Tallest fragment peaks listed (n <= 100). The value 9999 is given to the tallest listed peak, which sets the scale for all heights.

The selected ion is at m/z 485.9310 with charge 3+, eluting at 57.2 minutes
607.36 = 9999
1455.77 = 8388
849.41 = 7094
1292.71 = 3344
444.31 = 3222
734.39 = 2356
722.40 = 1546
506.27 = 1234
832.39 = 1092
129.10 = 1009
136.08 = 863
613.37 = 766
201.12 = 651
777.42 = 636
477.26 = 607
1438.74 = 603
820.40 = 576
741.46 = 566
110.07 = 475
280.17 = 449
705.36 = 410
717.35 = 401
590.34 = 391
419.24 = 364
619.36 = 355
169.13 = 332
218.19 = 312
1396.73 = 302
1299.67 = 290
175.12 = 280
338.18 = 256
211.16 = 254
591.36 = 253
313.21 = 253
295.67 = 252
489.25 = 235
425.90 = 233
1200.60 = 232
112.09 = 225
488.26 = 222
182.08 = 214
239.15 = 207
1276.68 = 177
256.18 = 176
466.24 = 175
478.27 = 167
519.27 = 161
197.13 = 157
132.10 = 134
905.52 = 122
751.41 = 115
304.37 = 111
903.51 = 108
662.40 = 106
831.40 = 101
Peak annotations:
112.09,immonium R-NH3
136.08,immonium Y
182.08,y1
201.12,internal SL
239.15,b2-NH3
256.18,b2
295.67,y4-NH3 2+
313.21,internal RR
338.18,y2
419.24,b3
477.26,y3-NH3
488.26,b4-H2O
506.27,b4
519.27,y8 2+
590.34,y4-NH3
607.36,y4
619.36,b5
705.36,y5-NH3
717.35,b6-NH3
722.40,y5
734.39,b6
820.40,y6-NH3
831.40,b7-H2O
832.39,b7-NH3
849.41,b7
1200.60,y9
1299.67,y10
1455.77,p
Peptide matches:
  RVYSLDDIRRY - confident, 99%
Molecular formula: C64H102N20O19
Calculated monoisotopic mass: 1454.7630 Da
Precursor error: +5.6 ppm
Protein's organism: Homo sapiens
Neutral mass: 1454.771 Da
Residues whose order the peaks leave open: I8-R9

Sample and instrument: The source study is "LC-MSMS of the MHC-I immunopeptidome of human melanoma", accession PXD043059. The sample was taken from Homo sapiens. Recorded for this sample: extract: MHC class I immunoprecipitated peptides. Take into account that no protease digestion was applied to these peptides. Acquired on orbitrap.